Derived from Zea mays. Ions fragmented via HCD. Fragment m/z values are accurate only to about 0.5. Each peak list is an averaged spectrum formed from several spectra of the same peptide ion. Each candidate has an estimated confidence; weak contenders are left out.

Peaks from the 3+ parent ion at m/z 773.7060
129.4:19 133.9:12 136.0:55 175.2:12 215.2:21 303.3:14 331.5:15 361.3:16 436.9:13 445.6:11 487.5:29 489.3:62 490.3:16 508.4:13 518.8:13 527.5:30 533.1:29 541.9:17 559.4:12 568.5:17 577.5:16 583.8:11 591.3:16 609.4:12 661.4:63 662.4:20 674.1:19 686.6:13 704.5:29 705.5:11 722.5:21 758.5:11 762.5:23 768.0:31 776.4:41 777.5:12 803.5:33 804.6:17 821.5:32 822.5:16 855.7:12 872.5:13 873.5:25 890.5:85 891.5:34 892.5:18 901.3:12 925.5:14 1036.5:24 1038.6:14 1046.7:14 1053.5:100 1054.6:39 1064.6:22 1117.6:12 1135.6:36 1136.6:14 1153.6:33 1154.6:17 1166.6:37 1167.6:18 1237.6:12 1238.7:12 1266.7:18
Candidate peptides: {"ELGAHTLVC(+57.02)TALYNDGDGERK": "almost certain, 99%"}
Chemical formula: C97H155N29O35S | Intensity explained: 78% | Bonds covered: 13 of 20 | Order not fixed by the main ion series: E1-G3, A4-H5, C9-T10, G16-D17, G18-E19, R20-K21
Peak assignments: 136.0 Y immonium, 215.2 a2, 303.3 y2, 489.3 y4, 508.4 b5, 527.5 y9^2, 541.9 b10^2, 568.5 b11-H2O^2, 577.5 b11^2, 583.8 y10^2, 591.3 b6-H2O, 609.4 b6, 661.4 y6, 662.4 y6+i, 674.1 y18^3, 704.5 b7-H2O, 705.5 b7-H2O+i, 722.5 b7, 768.0 precursor-H2O^3, 776.4 y7, 777.5 y7+i, 803.5 b8-H2O, 804.6 b8-H2O+i, 821.5 b8, 822.5 b8+i, 872.5 y8-H2O, 873.5 y8-NH3, 890.5 y8, 891.5 y8+i, 1036.5 y9-NH3, 1053.5 y9, 1054.6 y9+i, 1064.6 b10-H2O, 1135.6 b11-H2O, 1136.6 b11-H2O+i, 1153.6 b11, 1154.6 b11+i, 1166.6 y10, 1167.6 y10+i, 1237.6 y11, 1238.7 y11+i, 1266.7 b12